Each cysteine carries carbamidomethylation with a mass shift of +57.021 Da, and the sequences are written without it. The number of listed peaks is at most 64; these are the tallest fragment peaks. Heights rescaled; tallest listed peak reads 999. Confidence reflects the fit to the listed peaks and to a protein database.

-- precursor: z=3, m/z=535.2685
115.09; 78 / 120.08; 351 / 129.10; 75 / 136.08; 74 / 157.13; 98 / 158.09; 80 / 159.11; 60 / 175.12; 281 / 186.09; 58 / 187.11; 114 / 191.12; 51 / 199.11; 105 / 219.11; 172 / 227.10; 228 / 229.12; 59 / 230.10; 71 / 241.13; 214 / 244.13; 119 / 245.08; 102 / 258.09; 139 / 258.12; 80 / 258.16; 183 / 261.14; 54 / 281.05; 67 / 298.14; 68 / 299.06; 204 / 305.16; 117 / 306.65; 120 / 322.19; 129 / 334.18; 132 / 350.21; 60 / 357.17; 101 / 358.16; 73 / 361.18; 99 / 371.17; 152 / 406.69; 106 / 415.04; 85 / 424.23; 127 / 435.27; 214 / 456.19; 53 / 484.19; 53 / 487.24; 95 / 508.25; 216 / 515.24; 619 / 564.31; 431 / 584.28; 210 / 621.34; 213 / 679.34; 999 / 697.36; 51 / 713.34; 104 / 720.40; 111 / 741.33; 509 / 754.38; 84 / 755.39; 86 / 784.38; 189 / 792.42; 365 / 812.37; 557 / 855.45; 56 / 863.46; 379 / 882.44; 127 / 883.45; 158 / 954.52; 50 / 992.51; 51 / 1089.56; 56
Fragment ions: y1 at 175.12, y2 at 322.19, y3 at 435.27, y4 at 564.31, y5 at 679.34, y6 at 792.42, y7 at 863.46, y8 at 992.51, y9 at 1089.56, b2 at 258.16, b4 at 515.24, b4++ at 258.12, b5++ at 306.65, b6 at 741.33, b6++ at 371.17, b7 at 812.37, b7++ at 406.69, y1-NH3 at 158.09, y2-NH3 at 305.16, b2-NH3 at 241.13, b5-NH3++ at 298.14, a4 at 487.24, a6 at 713.34, a7 at 784.38, internal-PE-CO at 199.11, internal-PE at 227.10, internal-ID at 229.12, internal-PC-CO at 230.10, internal-DE at 245.08, internal-PC at 258.09, internal-IDE at 358.16, internal-PCPE at 484.19, Imm-F at 120.08
Suggested sequence: TRPCPEAIDEIFR
Confidence: almost certain, 99%
Mods: only the fixed ones | Molecular formula: C69H110N20O22S | Calculated monoisotopic mass: 1602.7824 Da | Precursor error: +0.8 ppm | Backbone bonds with an ion: 10 of 12 | Taxon: Bos taurus | Order taken from the database: T1-R2, P3-C4
Probable co-eluting peptide: RPSENLGQVLFGER, 3+, precursor 534.62. Ions: y3 at 361.18, y4 at 508.25, b5 at 584.28, y5 at 621.34, b6 at 697.36, y6 at 720.40, b7 at 754.38, b8 at 882.44

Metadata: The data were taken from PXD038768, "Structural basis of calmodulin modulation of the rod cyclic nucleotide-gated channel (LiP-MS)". The sample analysed here came from Bos taurus. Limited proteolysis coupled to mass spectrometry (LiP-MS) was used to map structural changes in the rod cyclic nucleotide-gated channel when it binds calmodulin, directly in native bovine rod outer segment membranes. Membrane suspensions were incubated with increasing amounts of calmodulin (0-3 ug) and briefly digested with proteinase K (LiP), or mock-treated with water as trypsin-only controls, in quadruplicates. Experimental condition: material: rod outer segment membranes. Digestion protease: trypsin. Instrument used: Orbitrap Exploris 480. Fragmentation used: HCD.